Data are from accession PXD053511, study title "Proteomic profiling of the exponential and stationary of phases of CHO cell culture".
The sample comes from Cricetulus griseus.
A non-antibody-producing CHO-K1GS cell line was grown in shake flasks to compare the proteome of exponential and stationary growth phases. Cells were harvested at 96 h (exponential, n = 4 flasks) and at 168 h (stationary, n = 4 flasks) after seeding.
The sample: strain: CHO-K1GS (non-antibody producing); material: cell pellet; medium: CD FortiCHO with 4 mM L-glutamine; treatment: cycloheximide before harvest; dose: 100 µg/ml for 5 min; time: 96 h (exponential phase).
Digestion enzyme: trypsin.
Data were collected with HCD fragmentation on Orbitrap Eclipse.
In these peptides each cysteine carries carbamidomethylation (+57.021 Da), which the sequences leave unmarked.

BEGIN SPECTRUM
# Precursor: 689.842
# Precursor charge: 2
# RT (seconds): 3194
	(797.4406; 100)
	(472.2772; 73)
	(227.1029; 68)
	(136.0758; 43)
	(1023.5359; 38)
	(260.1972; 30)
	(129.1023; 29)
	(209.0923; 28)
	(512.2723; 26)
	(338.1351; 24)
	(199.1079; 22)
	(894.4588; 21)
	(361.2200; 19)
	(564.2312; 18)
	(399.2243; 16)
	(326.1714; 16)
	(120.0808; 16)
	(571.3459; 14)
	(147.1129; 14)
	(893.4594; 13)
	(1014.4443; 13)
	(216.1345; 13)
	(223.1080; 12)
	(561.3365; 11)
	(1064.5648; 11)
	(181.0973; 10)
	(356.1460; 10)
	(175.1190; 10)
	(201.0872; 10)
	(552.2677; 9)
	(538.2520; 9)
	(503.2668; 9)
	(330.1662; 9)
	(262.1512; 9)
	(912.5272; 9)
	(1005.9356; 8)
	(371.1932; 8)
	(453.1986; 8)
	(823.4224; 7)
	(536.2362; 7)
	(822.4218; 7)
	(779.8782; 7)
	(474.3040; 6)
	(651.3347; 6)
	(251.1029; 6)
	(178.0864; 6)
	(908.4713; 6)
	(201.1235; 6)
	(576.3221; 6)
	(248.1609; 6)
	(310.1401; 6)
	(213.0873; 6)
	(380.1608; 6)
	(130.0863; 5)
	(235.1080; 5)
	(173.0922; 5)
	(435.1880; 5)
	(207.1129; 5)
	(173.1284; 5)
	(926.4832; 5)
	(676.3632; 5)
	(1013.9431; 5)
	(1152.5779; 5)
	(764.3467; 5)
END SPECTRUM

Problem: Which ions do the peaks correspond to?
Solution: 147.1129 -> y1, 260.1972 -> y2, 472.2772 -> y4, 571.3459 -> y5, 797.4406 -> y7, 399.2243 -> y7^2, 926.4832 -> y8, 1023.5359 -> y9, 512.2723 -> y9^2, 1152.5779 -> y10, 227.1029 -> b2, 356.1460 -> b3, 453.1986 -> b4, 129.1023 -> y1-H2O, 130.0863 -> y1-NH3, 908.4713 -> y8-H2O, 503.2668 -> y9-H2O^2, 209.0923 -> b2-H2O, 338.1351 -> b3-H2O, 435.1880 -> b4-H2O, 564.2312 -> b5-H2O, 199.1079 -> a2, 213.0873 -> internal PD, 326.1714 -> internal PEV, 538.2520 -> internal PEVPD, 552.2677 -> internal PEPEV, 651.3347 -> internal PEVPDI

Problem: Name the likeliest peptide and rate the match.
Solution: {"EPEPEPEVPDIK": "high"}
Probably co-isolated: YSFLSKPVDENHQQDGDDDSLVSR (4+), giving 175.1190 -> y1, 251.1029 -> b2, 262.1512 -> y2, 361.2200 -> y3, 474.3040 -> y4, 561.3365 -> y5, 676.3632 -> y6